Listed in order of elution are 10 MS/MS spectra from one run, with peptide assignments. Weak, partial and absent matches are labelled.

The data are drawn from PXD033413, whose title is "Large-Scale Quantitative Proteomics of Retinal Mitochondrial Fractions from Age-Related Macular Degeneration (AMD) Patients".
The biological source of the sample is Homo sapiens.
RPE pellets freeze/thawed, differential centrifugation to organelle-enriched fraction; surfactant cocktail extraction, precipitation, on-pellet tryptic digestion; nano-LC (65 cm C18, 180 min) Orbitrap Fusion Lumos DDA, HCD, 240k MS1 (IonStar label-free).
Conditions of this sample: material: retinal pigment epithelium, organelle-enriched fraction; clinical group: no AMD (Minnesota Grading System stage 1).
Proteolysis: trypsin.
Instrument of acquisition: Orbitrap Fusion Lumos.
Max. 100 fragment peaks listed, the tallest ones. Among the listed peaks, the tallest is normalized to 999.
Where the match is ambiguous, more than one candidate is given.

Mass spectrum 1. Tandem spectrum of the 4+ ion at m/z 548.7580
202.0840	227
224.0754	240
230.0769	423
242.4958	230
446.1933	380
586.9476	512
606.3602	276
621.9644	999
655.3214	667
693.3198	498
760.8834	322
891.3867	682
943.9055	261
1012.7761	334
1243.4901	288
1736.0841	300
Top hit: NDVSEEKDQKKPENEMSGK (prob. 0.60)
Peak assignments: a2 (202.08), b2 (230.08), y8^2+ (446.19), y16^3+ (621.96), y18^3+ (693.32), y8 (891.39)

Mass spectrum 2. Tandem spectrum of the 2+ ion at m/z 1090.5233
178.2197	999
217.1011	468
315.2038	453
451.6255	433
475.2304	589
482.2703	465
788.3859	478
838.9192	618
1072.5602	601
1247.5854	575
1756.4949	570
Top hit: ISQMTNLQELHLC[Carbamidomethyl]HC[Carbamidomethyl]PAK (prob. 0.60)
Peak assignments: y3 (315.20), y4 (475.23), b7 (788.39), y10-NH3 (1247.59)

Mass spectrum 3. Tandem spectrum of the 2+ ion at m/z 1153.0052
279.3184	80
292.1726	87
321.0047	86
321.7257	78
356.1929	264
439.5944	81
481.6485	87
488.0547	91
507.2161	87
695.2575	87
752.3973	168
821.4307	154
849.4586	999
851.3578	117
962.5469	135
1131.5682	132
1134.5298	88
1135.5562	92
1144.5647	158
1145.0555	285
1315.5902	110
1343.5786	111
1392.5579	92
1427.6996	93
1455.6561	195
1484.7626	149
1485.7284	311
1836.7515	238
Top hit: INQISLDESGEHMGVC[Carbamidomethyl]SEDGK (prob. 0.90)
Formula: C92H149N27O38S2
Peak assignments: b3 (356.19), y6 (695.26), y8 (851.36), y13 (1392.56), y17 (1836.75)

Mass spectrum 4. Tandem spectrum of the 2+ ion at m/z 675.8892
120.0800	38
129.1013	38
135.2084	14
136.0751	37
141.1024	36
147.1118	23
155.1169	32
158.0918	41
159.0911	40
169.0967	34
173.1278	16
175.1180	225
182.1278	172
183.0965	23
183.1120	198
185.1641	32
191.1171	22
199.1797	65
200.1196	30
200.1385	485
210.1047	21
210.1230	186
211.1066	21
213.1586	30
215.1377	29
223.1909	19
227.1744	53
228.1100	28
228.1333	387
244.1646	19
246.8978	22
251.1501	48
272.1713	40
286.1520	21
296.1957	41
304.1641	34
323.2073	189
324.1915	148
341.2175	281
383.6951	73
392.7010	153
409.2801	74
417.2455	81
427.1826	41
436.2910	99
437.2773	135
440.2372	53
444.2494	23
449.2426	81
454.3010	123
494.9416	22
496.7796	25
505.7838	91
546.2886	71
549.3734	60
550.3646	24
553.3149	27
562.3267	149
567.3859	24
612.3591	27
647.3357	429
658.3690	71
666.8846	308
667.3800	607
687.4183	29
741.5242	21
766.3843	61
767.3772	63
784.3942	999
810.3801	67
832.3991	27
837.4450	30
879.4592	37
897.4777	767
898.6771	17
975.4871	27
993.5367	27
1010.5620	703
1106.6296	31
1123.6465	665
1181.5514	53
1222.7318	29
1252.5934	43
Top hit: QVILLHTELER (prob. 0.99)
Formula: C60H103N17O18
Peak assignments: y1-NH3 (158.09), y1 (175.12), int VI-CO (185.16), int IL-CO (199.18), a2 (200.14), b2-H2O (210.12), b2-NH3 (211.11), int VI (213.16), int IL (227.17), b2 (228.13), int LH (251.15), y2-H2O (286.15), y2 (304.16), b3-H2O (323.21), b3-NH3 (324.19), b3 (341.22), y6-H2O^2+ (383.70), y6^2+ (392.70), y3 (417.25), b4-H2O (436.29), b4-NH3 (437.28), y7-H2O^2+ (440.24), y7^2+ (449.24), b4 (454.30), y8-H2O^2+ (496.78), y8^2+ (505.78), y4 (546.29), b5-H2O (549.37), b5-NH3 (550.36), y9^2+ (562.33), b5 (567.39), y5 (647.34), parent-H2O^2+ (666.88), parent-NH3^2+ (667.38), b6-NH3 (687.42), y6-H2O (766.38), y6 (784.39), y7-H2O (879.46), y7 (897.48), y8-NH3 (993.54), y8 (1010.56), y9-NH3 (1106.63), y9 (1123.65)

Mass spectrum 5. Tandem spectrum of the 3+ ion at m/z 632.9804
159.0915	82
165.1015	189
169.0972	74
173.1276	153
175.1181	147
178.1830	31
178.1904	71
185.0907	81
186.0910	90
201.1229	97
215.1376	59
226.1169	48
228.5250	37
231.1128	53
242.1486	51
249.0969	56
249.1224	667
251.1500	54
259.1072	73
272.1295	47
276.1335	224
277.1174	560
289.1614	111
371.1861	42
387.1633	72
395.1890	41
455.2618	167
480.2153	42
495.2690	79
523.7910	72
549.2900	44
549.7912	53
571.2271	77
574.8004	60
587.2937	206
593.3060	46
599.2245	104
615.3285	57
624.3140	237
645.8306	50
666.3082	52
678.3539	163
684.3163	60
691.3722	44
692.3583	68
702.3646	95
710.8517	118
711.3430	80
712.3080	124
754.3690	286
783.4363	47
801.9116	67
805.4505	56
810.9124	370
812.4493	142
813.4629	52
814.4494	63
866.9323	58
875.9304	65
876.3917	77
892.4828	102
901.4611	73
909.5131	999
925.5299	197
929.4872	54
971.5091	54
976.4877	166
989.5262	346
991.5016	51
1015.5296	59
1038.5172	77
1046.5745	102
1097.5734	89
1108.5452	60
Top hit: FELSMNEHPPQGEILR (prob. 0.99)
Formula: C83H129N23O26S
Peak assignments: int LS-CO (173.13), y1 (175.12), int LS (201.12), int PQ (226.12), a2 (249.12), b2-H2O (259.11), b2 (277.12), y8^2+ (455.26), y9^2+ (523.79), y12^2+ (710.85), y13^2+ (754.37), y14-H2O^2+ (801.91), y14^2+ (810.91), y8-NH3 (892.48), y8 (909.51), y9 (1046.57)

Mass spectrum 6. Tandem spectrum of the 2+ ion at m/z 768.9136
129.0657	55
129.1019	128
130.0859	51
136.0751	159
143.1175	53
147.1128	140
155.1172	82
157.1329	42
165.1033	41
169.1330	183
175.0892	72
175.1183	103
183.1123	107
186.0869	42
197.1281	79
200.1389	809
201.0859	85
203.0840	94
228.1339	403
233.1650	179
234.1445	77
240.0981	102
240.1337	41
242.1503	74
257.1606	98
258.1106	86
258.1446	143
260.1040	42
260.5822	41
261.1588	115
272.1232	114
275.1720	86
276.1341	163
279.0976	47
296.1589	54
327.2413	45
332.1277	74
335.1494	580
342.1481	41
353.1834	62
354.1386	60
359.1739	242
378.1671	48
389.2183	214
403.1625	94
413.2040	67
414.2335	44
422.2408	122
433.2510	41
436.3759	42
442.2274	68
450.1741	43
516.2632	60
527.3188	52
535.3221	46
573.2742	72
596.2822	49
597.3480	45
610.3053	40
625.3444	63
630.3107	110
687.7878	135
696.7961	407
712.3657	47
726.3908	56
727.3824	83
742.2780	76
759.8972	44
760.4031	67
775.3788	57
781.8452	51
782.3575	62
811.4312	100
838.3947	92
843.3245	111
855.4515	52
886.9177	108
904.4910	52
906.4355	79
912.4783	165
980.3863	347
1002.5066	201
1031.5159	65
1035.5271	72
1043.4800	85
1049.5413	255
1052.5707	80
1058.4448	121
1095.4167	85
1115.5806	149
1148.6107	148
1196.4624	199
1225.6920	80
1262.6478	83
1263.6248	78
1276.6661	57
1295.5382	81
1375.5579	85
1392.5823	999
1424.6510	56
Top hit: LFQVHTFEIFQK (prob. 0.99)
Formula: C75H109N17O18
Peak assignments: y1-H2O (129.10), y1-NH3 (130.09), y1 (147.11), a2 (233.17), y2-H2O (257.16), y2-NH3 (258.14), b2 (261.16), y2 (275.17), int TFE (378.17), b3 (389.22), y3 (422.24), y8-H2O^2+ (516.26), y4 (535.32), a5 (597.35), b5 (625.34), y11^2+ (712.37), b6 (726.39), parent-H2O^2+ (759.90), parent-NH3^2+ (760.40), y6 (811.43), b7-H2O (855.45), y7 (912.48), b8 (1002.51), y8-H2O (1031.52), y8 (1049.54), b9 (1115.58), y9 (1148.61), b10 (1262.65), y10 (1276.67)
Another precursor seems to contribute: NLMAEALGIPVTDHTYEDC[Carbamidomethyl]R [z=3] - y1 (175.12), b2 (228.13), y2 (335.15), b3 (359.17), y3 (450.17), y5 (742.28), y6 (843.32), y7 (980.39), y8 (1095.42), y9 (1196.46), y10 (1295.54), y11 (1392.58)

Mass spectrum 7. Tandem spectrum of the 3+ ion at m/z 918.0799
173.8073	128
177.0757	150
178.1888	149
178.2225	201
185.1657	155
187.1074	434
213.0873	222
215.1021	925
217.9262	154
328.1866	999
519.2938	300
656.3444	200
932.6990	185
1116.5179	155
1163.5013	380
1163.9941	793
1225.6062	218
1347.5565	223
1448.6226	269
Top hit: DVLVPDYGMSNLTAC[Carbamidomethyl]NWC[Carbamidomethyl]HGTSVR (prob. 0.90)
Formula: C116H178N34O38S3
Peak assignments: a2 (187.11), int PD (213.09), b2 (215.10), b3 (328.19), y5 (519.29), y6 (656.34), y9 (1116.52), y20^2+ (1163.50), y20^2+ 13C (1163.99), y11 (1347.56), y12 (1448.62)

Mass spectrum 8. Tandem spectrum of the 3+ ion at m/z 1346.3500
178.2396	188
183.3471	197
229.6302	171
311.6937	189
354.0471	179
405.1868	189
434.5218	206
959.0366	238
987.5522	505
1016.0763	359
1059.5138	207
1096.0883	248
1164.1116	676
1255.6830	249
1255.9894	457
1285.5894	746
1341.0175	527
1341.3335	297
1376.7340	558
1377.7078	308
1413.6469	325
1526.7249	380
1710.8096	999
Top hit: LC[Carbamidomethyl]PHPLLRPPPSAAPQAILC[Carbamidomethyl]HPSLQPEEYMAYVQR (prob. 0.60)
Peak assignments: b18^2+ (959.04), b8 (987.55), y8 (1059.51), b21^2+ (1164.11), y10 (1285.59), b25^2+ (1376.73), y11 (1413.65), y12 (1526.72), y14 (1710.81)

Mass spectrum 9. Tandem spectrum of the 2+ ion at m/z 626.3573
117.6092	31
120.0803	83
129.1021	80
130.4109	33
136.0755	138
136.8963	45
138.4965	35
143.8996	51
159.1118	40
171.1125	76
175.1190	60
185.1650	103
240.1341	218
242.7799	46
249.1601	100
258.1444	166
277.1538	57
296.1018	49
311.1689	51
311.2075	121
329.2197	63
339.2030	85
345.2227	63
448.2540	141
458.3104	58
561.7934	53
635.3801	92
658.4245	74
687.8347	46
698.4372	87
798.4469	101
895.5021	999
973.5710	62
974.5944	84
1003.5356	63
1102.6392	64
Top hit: LGSVPYSLLFR (prob. 0.99)
Formula: C60H94N14O15
Peak assignments: Imm-F (120.08), Imm-Y (136.08), b2 (171.11), y1 (175.12), b3-H2O (240.13), b3 (258.14), b4-H2O (339.20), y7^2+ (448.25), y5 (635.38), y6 (798.45), y7 (895.50)

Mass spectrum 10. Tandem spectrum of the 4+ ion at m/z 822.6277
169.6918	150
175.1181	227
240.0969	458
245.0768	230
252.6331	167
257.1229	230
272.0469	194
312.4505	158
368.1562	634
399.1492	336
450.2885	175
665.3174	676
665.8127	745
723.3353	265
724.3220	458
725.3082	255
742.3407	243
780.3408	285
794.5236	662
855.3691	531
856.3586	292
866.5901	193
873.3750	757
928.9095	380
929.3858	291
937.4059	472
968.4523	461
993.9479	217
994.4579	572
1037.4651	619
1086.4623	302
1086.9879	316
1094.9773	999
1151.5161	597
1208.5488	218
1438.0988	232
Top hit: QQQLEDMIIDSLQWDDHREETEELMR (prob. 0.90)
Formula: C137H215N39O51S2
Peak assignments: y1 (175.12), b2-NH3 (240.10), int ED (245.08), b2 (257.12), b3-NH3 (368.16), y10^2+ (665.32), b6-H2O (724.32), b6-NH3 (725.31), b6 (742.34), y12^2+ (780.34), b7-H2O (855.37), b7 (873.38), y14^2+ (937.41), y23^3+ (968.45), y15^2+ (993.95), y16^2+ (1037.47), y17-NH3^2+ (1086.46), y17^2+ (1094.98), y18^2+ (1151.52)